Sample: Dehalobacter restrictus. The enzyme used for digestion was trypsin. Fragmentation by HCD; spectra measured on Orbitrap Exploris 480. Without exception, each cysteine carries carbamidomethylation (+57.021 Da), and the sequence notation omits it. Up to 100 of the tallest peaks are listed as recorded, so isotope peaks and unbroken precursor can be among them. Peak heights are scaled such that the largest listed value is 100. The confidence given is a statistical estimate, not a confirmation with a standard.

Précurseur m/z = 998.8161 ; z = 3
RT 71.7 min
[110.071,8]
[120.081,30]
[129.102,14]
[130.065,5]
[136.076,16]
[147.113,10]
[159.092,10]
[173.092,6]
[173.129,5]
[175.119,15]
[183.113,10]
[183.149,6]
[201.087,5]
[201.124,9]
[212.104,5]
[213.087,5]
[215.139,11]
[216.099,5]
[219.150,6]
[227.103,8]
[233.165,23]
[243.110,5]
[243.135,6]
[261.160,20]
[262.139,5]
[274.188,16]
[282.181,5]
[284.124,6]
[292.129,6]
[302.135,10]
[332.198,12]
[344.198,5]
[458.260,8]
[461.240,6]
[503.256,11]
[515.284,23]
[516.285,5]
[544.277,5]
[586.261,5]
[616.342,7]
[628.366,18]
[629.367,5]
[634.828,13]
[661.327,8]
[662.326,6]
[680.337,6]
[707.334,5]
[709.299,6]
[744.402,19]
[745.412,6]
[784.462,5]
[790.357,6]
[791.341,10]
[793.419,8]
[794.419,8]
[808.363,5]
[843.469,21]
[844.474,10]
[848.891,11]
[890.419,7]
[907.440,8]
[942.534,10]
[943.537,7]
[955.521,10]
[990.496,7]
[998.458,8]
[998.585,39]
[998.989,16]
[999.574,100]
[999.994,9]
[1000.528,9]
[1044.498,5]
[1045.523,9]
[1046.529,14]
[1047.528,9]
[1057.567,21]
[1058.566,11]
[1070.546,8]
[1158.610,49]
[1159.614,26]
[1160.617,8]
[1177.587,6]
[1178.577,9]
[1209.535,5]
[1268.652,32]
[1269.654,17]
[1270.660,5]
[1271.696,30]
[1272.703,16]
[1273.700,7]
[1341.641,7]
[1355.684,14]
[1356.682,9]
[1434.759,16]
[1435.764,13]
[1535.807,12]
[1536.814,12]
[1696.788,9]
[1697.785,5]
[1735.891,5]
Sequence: TANYQMVVPSTWNFSPTDGNGVLGPVDK
Conf.: 99%
Other contenders: -
Intensity explained: 27% | Bonds covered: 14 of 27 | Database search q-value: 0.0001 | Taxon: Dehalobacter restrictus | Measured neutral mass: 2993.426 Da
Assigned peaks:
ion	m/z
y1	147.113
y2	262.139
y4	458.260
y5	515.284
y6	628.366
y8	784.462
y10	955.521
y11	1070.546
y13	1268.652
y13++	634.828
y14	1355.684
y20++	1044.498
b2	173.092
b6	709.299
b7	808.363
b8	907.440
y1-H2O	129.102
b7-H2O	790.357
b7-NH3	791.341
b8-NH3	890.419
internal PSTWN	586.261
immonium F	120.081
immonium Y	136.076
immonium W	159.092
y5 isotope	516.285
y6 isotope	629.367
y13 isotope	1269.654
y13 2nd isotope	1270.660
y14 isotope	1356.682